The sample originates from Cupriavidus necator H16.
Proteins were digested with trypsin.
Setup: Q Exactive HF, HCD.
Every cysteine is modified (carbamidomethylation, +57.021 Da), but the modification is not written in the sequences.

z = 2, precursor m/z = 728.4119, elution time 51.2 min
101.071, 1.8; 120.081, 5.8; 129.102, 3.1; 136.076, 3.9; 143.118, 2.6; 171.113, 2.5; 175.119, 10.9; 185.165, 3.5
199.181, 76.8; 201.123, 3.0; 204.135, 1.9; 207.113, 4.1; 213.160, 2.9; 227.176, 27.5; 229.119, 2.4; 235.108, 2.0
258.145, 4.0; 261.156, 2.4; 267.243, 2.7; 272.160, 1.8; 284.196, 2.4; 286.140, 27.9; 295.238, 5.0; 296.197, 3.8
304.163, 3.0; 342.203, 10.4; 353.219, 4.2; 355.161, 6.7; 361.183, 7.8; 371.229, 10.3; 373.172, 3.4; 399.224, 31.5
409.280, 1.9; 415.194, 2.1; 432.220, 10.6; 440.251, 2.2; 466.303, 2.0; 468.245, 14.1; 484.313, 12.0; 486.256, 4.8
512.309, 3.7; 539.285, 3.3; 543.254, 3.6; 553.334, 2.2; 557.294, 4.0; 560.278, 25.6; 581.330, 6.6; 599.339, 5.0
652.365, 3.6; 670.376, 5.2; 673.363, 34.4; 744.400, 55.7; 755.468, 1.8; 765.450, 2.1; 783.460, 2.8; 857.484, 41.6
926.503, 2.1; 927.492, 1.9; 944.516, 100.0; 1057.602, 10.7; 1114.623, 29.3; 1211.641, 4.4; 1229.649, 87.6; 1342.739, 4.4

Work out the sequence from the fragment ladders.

For precursor m/z 728.4119 and charge 2+: neutral mass 1454.809 Da.

Here is the y series, read from the C-terminus and starting from water plus a proton (19.018):
y1 175.119: +156.101 = R
y2 304.163: +129.044 = E
y3 361.183: +57.020 = G
y4 432.220: +71.037 = A
y5 560.278: +128.058 = Q
y6 673.363: +113.085 = L/I
y7 744.400: +71.037 = A
y8 857.484: +113.084 = L/I
y9 944.516: +87.032 = S
y10 1057.602: +113.086 = L/I
y11 1114.623: +57.021 = G
y12 1229.649: +115.026 = D
y13 1342.739: +113.090 = L/I
How far from the last y ion to MH+? 113.08 = L/I

Series: b; read from: N-terminus; start: a proton (1.007):
b2 227.176: +226.169 = a mass that would fit L/I + L/I
b3 342.203: +115.027 = D
b4 399.224: +57.021 = G
b5 512.309: +113.085 = L/I
b6 599.339: +87.030 = S
b8 783.460: +184.121 = a mass that would fit A + L/I

The matched sequence, IIDGLSLAIQAGER, has a theoretical mass of 1454.809 Da. The steps do not tell L from I, so the letters chosen there are not shown by the ladders.

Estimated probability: 0.99
What each peak is: 101.071 is imm(Q); 143.118 is internal GL-CO; 171.113 is internal GL; 175.119 is y1; 199.181 is a2; 201.123 is internal LS; 227.176 is b2; 229.119 is internal ID; 258.145 is internal GLS; 272.160 is internal SLA; 286.140 is internal IDG; 304.163 is y2; 342.203 is b3; 361.183 is y3; 371.229 is a4; 373.172 is internal DGLS; 399.224 is b4; 415.194 is y4-NH3; 432.220 is y4; 484.313 is a5; 512.309 is b5; 543.254 is y5-NH3; 560.278 is y5; 581.330 is b6-H2O; 599.339 is b6; 673.363 is y6; 744.400 is y7; 755.468 is a8; 765.450 is b8-H2O; 783.460 is b8; 857.484 is y8; 926.503 is y9-H2O; 927.492 is y9-NH3; 944.516 is y9; 1057.602 is y10; 1114.623 is y11; 1211.641 is y12-H2O; 1229.649 is y12; 1342.739 is y13